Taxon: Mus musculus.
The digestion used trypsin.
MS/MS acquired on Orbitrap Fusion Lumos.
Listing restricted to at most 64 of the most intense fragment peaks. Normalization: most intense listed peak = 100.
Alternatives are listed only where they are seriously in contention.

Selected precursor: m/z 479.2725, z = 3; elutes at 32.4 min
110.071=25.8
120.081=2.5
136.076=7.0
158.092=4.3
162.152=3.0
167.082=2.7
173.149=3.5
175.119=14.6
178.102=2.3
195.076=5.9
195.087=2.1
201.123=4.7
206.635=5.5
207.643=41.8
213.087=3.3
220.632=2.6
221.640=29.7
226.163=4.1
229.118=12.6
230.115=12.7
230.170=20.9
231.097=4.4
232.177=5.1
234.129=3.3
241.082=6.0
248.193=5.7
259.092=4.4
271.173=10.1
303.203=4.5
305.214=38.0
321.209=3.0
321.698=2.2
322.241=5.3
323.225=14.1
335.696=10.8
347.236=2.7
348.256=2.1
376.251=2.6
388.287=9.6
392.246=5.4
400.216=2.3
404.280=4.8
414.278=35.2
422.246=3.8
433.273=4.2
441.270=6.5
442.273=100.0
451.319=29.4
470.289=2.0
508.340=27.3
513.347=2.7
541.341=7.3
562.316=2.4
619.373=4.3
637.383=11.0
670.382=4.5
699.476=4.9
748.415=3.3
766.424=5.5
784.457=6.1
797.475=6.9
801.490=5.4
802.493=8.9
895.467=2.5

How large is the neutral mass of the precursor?
From (m/z − 1.00728) × 3 we get 1434.796 Da.

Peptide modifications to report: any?
Yes, it carries a TMTpro tag on the N-terminus and a TMTpro tag on K7.

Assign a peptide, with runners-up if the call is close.
[TMTpro]-HVEEEGK[TMTpro]
Confidence: 0.98

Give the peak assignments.
110.07 -> Imm-H | 201.12 -> int(VE-CO) | 221.64 -> b1^2 | 226.16 -> y1^2 | 229.12 -> int(VE) | 231.10 -> int(EE-CO) | 241.08 -> int(EE-H2O) | 259.09 -> int(EE) | 271.17 -> b2^2 | 305.21 -> cleaved tag | 335.70 -> b3^2 | 400.22 -> b4^2 | 414.28 -> a1 | 442.27 -> b1 | 451.32 -> y1 | 508.34 -> y2 | 513.35 -> a2 | 541.34 -> b2 | 619.37 -> y3-H2O | 637.38 -> y3 | 670.38 -> b3 | 748.42 -> y4-H2O | 766.42 -> y4 | 895.47 -> y5

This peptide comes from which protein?
Phosphoglycerate kinase 1 (Pgk1, P09411), residues 125 to 131 (other genes whose proteins hold it: 1).

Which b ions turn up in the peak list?
b1, b2, b3 and b4.

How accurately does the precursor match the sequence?
Error in ppm: -0.5 (calculated m/z 479.2727).

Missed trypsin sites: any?
No missed sites.